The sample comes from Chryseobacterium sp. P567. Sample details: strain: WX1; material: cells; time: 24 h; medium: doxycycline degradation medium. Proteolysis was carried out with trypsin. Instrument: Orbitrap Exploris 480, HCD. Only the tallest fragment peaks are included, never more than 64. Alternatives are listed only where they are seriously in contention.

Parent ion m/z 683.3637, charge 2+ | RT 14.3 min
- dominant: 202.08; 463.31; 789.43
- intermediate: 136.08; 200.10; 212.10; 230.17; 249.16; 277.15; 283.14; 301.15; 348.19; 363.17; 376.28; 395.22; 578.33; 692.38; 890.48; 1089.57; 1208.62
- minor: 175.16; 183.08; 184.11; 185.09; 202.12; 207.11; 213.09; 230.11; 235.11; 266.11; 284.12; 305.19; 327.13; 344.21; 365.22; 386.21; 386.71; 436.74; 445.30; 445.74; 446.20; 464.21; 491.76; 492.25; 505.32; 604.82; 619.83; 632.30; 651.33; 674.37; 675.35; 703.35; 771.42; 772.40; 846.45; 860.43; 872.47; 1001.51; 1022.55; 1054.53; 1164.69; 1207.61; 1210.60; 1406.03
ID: IYAQTPNDSK(tmt)
Confidence: 0.99
Other candidates: none in contention
Chemical formula: C57[13C]4H97N14[15N]O20; Calculated monoisotopic mass: 1364.7139 Da; Mass error: -0.8 ppm; Intensity explained: 78%; Bond coverage: 8 of 9
Peak annotations: 136.08 (imm Y); 184.11 (internal PN-CO); 200.10 (internal AQ); 202.12 (internal QT-CO); 207.11 (internal YA-CO); 212.10 (internal PN); 230.11 (internal QT); 230.17 (cleaved tag); 235.11 (internal YA); 249.16 (a2+); 277.15 (b2+); 283.14 (internal AQT-H2O); 301.15 (internal AQT); 327.13 (internal PND); 348.19 (b3+); 363.17 (internal YAQ); 376.28 (y1+); 386.21 (y5-H2O++); 386.71 (y5-NH3++); 395.22 (y5++); 436.74 (y6-H2O++); 445.30 (y2-H2O+); 445.74 (y6++); 463.31 (y2+); 464.21 (internal YAQT); 578.33 (y3+); 674.37 (y4-H2O+); 675.35 (y4-NH3+); 692.38 (y4+); 771.42 (y5-H2O+); 772.40 (y5-NH3+); 789.43 (y5+); 872.47 (y6-H2O+); 890.48 (y6+); 1001.51 (y7-NH3+); 1089.57 (y8+)